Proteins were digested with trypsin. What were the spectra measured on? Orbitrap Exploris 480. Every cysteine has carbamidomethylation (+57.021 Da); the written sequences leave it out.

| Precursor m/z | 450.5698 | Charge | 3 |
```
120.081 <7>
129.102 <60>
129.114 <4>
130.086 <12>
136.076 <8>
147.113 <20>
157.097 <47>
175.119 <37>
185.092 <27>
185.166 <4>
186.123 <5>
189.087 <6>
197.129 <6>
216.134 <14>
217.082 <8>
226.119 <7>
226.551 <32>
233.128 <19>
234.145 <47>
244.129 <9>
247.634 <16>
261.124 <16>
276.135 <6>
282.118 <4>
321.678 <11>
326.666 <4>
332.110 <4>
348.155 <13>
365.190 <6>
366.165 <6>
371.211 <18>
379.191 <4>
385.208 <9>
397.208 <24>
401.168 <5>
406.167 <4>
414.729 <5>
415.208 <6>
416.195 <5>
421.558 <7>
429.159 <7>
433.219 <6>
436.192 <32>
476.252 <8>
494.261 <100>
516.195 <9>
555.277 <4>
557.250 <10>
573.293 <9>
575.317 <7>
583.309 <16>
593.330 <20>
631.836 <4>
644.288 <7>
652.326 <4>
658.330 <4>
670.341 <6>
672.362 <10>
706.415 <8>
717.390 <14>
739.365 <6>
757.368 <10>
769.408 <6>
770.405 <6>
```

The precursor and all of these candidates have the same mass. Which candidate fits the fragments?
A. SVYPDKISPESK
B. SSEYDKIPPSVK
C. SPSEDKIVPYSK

Choice C, SPSEDKIVPYSK. Series b and y, matched ions: 4 for A, 2 for B and 15 for C.

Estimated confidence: 0.99
Peak annotations: y1-H2O+ (129.102), y1-NH3+ (130.086), imm(Y) (136.076), y1+ (147.113), a2+ (157.097), b2+ (185.092), int SE-CO (189.087), int VP (197.129), y2-H2O+ (216.134), int SE (217.082), int PY-CO (233.128), y2+ (234.145), a3+ (244.129), y4++ (247.634), int PY (261.124), int SED (332.110), int PYS (348.155), b7++ (379.191), y3+ (397.208), b4+ (401.168), y11+++ (421.558), int PSED (429.159), y4-H2O+ (476.252), y4+ (494.261), b5+ (516.195), y5-H2O+ (575.317), y10++ (583.309), y5+ (593.330), y11++ (631.836), b6+ (644.288), int PSEDKI (670.341), y6+ (706.415), b7-H2O+ (739.365), b7+ (757.368)